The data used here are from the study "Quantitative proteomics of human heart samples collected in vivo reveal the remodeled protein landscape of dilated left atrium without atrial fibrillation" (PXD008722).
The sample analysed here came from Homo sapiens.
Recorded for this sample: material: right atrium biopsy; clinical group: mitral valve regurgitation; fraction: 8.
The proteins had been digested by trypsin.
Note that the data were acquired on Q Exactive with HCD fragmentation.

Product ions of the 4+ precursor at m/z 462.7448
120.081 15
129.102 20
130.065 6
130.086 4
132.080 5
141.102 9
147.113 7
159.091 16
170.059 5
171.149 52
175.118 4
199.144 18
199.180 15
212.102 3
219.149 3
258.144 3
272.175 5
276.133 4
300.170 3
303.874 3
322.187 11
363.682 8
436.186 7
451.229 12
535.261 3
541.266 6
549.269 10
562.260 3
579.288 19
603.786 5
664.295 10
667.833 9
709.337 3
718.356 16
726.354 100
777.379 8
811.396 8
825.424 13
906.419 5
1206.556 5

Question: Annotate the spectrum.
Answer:
129.102 → y1-H2O
159.091 → imm. W
718.356 → y12^2
199.180 → a2
664.295 → y5
549.269 → y4
667.833 → y11^2
777.379 → y6
811.396 → y13^2
436.186 → y3
147.113 → y1
541.266 → y13^3
603.786 → y10^2
906.419 → y7
1206.556 → y10
130.086 → y1-NH3
258.144 → y2-H2O

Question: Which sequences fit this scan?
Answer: IIWTKGDKELDLC(cam)EK
P(correct): 99%
Likely co-fragmented peptide: VVFQEFR, charge 2, m/z 462.75; its peaks: y1 175.118, b2 199.144, y2 322.187, y3 451.229, y4 579.288, y5 726.354, y6 825.424